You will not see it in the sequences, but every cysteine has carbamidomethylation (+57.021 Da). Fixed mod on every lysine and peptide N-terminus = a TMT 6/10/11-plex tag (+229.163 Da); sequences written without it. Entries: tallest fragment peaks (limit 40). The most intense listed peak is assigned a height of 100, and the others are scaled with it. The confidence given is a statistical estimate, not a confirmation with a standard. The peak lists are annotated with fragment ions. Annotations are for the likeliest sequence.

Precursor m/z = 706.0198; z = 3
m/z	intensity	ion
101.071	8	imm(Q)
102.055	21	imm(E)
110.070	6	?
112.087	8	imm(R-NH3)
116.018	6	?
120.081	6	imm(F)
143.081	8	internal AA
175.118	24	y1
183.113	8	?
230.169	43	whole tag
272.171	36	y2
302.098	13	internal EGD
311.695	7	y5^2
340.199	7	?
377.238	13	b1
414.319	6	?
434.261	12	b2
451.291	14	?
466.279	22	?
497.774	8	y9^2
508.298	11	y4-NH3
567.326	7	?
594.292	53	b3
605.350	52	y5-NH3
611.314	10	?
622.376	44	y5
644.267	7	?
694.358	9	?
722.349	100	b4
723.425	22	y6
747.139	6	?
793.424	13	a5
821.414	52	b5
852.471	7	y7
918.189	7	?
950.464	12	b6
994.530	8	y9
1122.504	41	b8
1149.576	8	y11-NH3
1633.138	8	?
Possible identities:
- FGCQVEGDAAETPPRPR (0.99)
Mods: only the fixed ones | Monoisotopic mass: 2115.0370 Da | Mass error: +0.3 ppm | Bond coverage: 12 of 16 | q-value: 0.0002 | Protein: Dual specificity mitogen-activated protein kinase kinase 1 (MAP2K1, Q02750) | Protein's organism: Homo sapiens | Cleavage: one end was not made by the enzyme | Order not fixed by the main ion series: G7-D8, P13-R15

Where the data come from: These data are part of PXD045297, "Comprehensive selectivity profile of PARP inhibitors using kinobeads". Sample species: Homo sapiens. The sample: material: lysate mix of HEK293, K-562, HepG2 cells and placenta; method: kinobeads pull-down, TMT labelled. Protease for the digest: trypsin.